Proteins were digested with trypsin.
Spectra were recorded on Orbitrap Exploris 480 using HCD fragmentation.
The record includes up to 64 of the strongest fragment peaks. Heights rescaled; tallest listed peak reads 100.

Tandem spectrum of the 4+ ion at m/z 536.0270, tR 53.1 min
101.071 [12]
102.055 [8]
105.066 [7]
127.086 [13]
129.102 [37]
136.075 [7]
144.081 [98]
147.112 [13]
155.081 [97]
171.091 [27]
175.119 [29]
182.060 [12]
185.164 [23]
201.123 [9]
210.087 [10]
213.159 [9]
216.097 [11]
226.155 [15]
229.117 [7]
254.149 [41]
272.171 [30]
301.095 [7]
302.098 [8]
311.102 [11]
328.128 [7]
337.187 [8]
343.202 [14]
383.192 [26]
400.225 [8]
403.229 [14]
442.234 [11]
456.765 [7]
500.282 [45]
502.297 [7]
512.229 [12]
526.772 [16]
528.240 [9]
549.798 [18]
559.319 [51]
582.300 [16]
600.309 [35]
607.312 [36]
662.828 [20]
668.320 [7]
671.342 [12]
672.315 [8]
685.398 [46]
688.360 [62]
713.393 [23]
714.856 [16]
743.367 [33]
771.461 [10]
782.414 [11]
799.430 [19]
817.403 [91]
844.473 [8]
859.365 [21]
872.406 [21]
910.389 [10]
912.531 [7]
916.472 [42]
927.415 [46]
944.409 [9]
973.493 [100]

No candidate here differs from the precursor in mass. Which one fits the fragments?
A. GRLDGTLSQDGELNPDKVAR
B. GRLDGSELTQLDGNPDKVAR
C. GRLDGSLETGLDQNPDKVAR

The answer is A.

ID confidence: almost certain, 99%
Annotated peaks: 175.119 y1; 685.398 y6; 343.202 y6(2+); 400.225 y7(2+); 912.531 y8; 456.765 y8(2+); 549.798 y10(2+); 607.312 y11(2+); 671.342 y12(2+); 714.856 y13(2+); 600.309 b6; 713.393 b7; 582.300 b6-18; 782.414 b8-18; 662.828 b13-18(2+); 302.098 int. DGE; 101.071 Imm-Q; 102.055 Imm-E